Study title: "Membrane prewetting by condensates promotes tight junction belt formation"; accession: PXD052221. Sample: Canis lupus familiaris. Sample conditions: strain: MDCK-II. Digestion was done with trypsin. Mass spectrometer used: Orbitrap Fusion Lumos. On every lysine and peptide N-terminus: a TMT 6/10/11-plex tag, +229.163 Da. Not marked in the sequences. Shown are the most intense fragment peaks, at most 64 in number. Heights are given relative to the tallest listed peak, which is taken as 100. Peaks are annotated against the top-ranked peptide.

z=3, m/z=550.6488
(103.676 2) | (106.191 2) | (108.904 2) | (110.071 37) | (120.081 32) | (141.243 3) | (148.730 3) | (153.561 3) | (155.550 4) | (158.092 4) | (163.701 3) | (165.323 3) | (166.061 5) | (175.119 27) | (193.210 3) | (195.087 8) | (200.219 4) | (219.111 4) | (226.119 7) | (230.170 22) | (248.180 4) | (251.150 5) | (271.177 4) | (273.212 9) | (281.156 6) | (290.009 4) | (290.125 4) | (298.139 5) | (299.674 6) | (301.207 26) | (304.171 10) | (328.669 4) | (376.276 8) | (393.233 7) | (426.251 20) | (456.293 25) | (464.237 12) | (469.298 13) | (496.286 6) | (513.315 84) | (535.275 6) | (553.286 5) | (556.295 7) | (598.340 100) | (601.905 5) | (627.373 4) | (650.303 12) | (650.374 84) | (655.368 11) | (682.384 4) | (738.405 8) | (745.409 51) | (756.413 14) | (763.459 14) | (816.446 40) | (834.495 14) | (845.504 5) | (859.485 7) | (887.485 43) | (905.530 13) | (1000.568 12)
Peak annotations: Imm-H (110.071), Imm-F (120.081), y1-17 (158.092), y1 (175.119), int. HG (195.087), int. FA (219.111), int. GPA (226.119), tag ion (230.170), int. LH (251.150), y2-17 (271.177), a1 (273.212), int. PAE (298.139), b1 (301.207), y4 (456.293), b3 (469.298), y5-17 (496.286), y5 (513.315), b4 (598.340), y6 (650.374), b5 (745.409), y7 (763.459), b6 (816.446), y8 (834.495), a7 (859.485), b7 (887.485), y9 (905.530), b8 (1000.568)
Putative peptide: APAEFAALHGPALR
P(correct): 99%
Elemental formula: C73[13C]4H121N20[15N]O19 | Theoretical neutral mass: 1648.9252 Da | Backbone bonds with an ion: 10 of 13 | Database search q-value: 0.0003 | Order not shown by the fragments: P2-A3, P11-L13